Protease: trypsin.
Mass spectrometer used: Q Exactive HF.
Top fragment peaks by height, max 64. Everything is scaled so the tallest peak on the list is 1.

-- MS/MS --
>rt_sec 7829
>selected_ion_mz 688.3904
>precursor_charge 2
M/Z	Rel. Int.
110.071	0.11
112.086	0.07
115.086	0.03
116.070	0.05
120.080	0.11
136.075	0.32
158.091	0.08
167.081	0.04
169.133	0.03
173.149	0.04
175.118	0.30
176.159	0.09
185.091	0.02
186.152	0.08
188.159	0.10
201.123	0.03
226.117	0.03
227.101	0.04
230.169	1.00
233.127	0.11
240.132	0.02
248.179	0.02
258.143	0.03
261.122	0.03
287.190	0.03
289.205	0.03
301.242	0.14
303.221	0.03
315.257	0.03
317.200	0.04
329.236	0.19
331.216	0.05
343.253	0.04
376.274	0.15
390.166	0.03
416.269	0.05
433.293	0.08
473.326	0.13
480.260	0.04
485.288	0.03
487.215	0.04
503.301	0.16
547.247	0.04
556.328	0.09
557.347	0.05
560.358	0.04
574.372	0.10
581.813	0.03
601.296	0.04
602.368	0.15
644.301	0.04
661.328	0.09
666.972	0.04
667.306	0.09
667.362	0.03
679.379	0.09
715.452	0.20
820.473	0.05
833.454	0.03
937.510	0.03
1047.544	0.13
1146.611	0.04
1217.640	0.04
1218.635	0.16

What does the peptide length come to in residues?
It contains 10 residues.

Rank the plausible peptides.
1. [TMT6plex]-VSSVLPPYER 0.99

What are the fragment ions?
112.086 (Imm-R-NH3), 136.075 (Imm-Y), 158.091 (y(1)-NH3), 175.118 (y(1)), 230.169 (intact tag), 301.242 (a(1)), 329.236 (b(1)), 390.166 (internal-PYE), 416.269 (b(2)), 485.288 (b(3)-H2O), 487.215 (internal-PPYE), 503.301 (b(3)), 547.247 (y(4)-NH3), 574.372 (a(4)), 602.368 (b(4)), 644.301 (y(5)-NH3), 661.328 (y(5)), 679.379 (precursor-H2O^2), 715.452 (b(5)), 1047.544 (y(9))

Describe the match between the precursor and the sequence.
The calculated m/z equals 688.3928; accordingly, the error equals -3.5 ppm.

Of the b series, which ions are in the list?
b1, b2, b3, b4 and b5.

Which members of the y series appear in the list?
y1, y5 and y9.